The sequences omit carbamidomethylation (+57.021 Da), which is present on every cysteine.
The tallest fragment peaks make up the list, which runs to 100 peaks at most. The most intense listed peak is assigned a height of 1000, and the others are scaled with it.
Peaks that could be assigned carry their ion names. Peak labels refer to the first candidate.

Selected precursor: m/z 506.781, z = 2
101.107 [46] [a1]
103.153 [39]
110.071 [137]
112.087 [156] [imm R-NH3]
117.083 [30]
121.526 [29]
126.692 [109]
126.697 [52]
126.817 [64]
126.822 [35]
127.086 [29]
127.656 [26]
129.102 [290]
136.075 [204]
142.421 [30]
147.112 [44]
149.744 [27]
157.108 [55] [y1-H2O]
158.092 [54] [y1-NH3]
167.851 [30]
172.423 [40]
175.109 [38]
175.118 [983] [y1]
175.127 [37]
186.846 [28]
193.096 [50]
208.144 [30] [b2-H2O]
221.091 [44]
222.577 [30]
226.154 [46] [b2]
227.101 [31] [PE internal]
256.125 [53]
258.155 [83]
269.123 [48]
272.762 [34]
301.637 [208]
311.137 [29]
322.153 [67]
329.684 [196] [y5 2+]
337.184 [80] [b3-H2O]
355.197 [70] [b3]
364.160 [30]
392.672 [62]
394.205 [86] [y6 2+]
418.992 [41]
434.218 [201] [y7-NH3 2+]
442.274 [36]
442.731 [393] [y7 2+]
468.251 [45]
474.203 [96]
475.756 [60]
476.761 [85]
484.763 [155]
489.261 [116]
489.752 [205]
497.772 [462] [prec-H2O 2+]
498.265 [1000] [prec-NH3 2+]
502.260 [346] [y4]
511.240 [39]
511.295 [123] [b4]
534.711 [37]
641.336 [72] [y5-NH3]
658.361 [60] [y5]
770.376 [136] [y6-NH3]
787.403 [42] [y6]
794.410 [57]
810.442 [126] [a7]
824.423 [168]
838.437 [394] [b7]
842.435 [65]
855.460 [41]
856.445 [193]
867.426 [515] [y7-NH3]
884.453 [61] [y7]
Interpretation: KPERPTER (prob. 0.99)
Mods: none
Elemental formula: C42H73N15O14
Theoretical neutral mass: 1011.5461 Da
Share of listed intensity explained: 62%
Cleavages seen: 5 of 7
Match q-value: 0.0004
Protein: F5/8 type C domain-containing protein (aebp1.L, A0A974HU55)
Position in protein: 162-169
Taxon: Xenopus laevis
Precursor neutral mass: 1011.547 Da
Order taken from the database: P5-E7

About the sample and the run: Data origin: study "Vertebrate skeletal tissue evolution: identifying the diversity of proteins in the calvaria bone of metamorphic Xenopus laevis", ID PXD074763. The biological material was derived from Xenopus laevis. Recorded for this sample: material: calvaria bone (frontoparietal); time: stage NF60 (metamorphic tadpole). The peptides result from digestion with trypsin. Note that the data were acquired on Q Exactive HF-X with HCD fragmentation.